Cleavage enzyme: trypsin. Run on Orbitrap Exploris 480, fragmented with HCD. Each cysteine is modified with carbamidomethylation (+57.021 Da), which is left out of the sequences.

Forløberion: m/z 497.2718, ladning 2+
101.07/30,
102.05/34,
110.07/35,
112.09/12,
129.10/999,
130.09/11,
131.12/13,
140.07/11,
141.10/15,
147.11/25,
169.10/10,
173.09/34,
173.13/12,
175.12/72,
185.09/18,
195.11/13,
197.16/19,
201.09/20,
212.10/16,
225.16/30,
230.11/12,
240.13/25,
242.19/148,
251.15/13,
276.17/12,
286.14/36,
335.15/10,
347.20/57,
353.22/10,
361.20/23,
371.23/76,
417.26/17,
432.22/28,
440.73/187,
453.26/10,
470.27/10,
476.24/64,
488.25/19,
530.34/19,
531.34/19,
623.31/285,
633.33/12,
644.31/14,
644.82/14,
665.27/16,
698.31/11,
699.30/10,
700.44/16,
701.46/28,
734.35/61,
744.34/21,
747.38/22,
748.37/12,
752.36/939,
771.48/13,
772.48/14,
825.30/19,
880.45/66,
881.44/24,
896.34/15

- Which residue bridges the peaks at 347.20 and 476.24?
  With a residue mass of 129.04, glutamate (E) matches the gap of 129.04.

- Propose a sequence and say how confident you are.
  LKEFEATR - firm, 99%

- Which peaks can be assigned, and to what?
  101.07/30 ?,
102.05/34 imm. E,
110.07/35 ?,
112.09/12 imm. R-NH3,
129.10/999 ?,
130.09/11 ?,
131.12/13 ?,
140.07/11 ?,
141.10/15 ?,
147.11/25 ?,
169.10/10 ?,
173.09/34 int AT,
173.13/12 ?,
175.12/72 y(1),
185.09/18 ?,
195.11/13 ?,
197.16/19 ?,
201.09/20 int EA,
212.10/16 ?,
225.16/30 b(2)-NH3,
230.11/12 y(4)-NH3++,
240.13/25 ?,
242.19/148 b(2),
251.15/13 ?,
276.17/12 y(2),
286.14/36 ?,
335.15/10 ?,
347.20/57 y(3),
353.22/10 b(3)-H2O,
361.20/23 ?,
371.23/76 b(3),
417.26/17 ?,
432.22/28 y(7)-NH3++,
440.73/187 y(7)++,
453.26/10 ?,
470.27/10 ?,
476.24/64 y(4),
488.25/19 ?,
530.34/19 ?,
531.34/19 ?,
623.31/285 y(5),
633.33/12 ?,
644.31/14 ?,
644.82/14 ?,
665.27/16 ?,
698.31/11 ?,
699.30/10 ?,
700.44/16 ?,
701.46/28 ?,
734.35/61 y(6)-H2O,
744.34/21 ?,
747.38/22 ?,
748.37/12 ?,
752.36/939 y(6),
771.48/13 ?,
772.48/14 ?,
825.30/19 ?,
880.45/66 y(7),
881.44/24 ?,
896.34/15 ?

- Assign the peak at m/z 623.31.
  m/z: 623.31 | Ion: y(5) | Description: the last 5 residues (FEATR), charge 1+

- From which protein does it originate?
  Cyclopropane-fatty-acyl-phospholipid synthase (cfa2, Q1MKQ4, Rhizobium johnstonii), residues 404 to 411.

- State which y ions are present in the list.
  y1, y2, y3, y4, y5, y6 and y7.

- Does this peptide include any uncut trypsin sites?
  1, namely after K2.